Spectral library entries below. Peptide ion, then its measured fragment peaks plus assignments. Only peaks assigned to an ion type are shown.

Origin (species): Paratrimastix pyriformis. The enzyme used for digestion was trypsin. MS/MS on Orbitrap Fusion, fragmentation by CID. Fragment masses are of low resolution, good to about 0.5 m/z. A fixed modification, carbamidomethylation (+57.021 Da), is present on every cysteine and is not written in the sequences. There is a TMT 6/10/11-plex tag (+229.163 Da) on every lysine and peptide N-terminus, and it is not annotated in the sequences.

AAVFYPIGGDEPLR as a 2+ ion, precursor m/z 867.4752
301.09 0.20 = b1
372.30 0.17 = b2
471.28 0.32 = b3
514.24 0.58 = y4
618.23 0.43 = b4
781.29 0.96 = b5
858.40 0.40 = parent-H2O^2
953.43 1.00 = y9
1116.62 0.19 = y10
1220.69 0.70 = b10
1263.71 0.40 = y11
1349.76 0.29 = b11
1362.74 0.36 = y12
1433.84 0.34 = y13
How sure: 99%

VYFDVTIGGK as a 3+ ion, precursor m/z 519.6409
302.25 0.09 = y4^2
352.82 0.06 = y5^2
376.28 0.05 = y1
427.29 0.03 = b5^2
433.29 0.36 = y2
434.18 0.05 = y2 iso1
468.81 0.34 = b6-H2O^2
477.69 0.16 = b6^2
490.32 1.00 = y3
491.32 0.14 = y3 iso1
513.60 0.04 = parent-H2O^3
525.37 0.40 = b7-H2O^2
533.60 0.02 = y8^2
534.39 0.52 = b7^2
562.89 0.65 = b8^2
591.43 0.07 = b9^2
603.31 0.06 = y4
754.37 0.08 = b4
755.46 0.01 = b4 iso1
853.61 0.09 = b5
936.48 0.15 = b6-H2O
937.62 0.05 = b6-H2O iso1
How sure: 99%